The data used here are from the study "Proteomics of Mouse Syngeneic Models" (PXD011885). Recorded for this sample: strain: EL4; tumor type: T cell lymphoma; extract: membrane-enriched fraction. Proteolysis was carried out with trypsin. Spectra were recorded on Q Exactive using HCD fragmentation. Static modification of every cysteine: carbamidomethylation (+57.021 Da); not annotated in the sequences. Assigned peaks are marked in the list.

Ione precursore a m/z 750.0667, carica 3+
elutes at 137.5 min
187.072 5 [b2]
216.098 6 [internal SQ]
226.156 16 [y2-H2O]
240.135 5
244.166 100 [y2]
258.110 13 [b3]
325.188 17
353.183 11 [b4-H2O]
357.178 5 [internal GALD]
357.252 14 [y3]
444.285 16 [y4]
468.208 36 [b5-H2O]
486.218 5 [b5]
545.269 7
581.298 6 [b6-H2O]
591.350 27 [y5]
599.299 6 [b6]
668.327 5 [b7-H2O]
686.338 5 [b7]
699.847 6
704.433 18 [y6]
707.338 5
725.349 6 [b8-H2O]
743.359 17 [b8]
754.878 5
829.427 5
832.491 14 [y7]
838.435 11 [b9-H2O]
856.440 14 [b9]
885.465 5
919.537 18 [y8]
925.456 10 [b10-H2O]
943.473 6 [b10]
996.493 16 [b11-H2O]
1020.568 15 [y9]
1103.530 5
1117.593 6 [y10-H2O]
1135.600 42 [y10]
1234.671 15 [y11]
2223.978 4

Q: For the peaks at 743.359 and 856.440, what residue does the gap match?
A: A gap of 113.081 fits leucine or isoleucine (L/I), residue mass 113.084.

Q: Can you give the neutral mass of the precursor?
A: The calculation (m/z − 1.00728) × 3 returns 2247.178 Da.

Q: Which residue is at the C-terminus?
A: Lysine, symbol K.

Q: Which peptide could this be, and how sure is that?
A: EGALDLSGLSAVDTSQLFSIPK 99%

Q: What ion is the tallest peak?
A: The signal at m/z 244.166 is annotated y2: the last 2 residues (PK), charge 1+.

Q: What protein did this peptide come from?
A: Phosphoenolpyruvate carboxykinase [GTP], mitochondrial (Pck2, Q8BH04), residues 579 to 600.

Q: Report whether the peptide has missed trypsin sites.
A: Count: 0.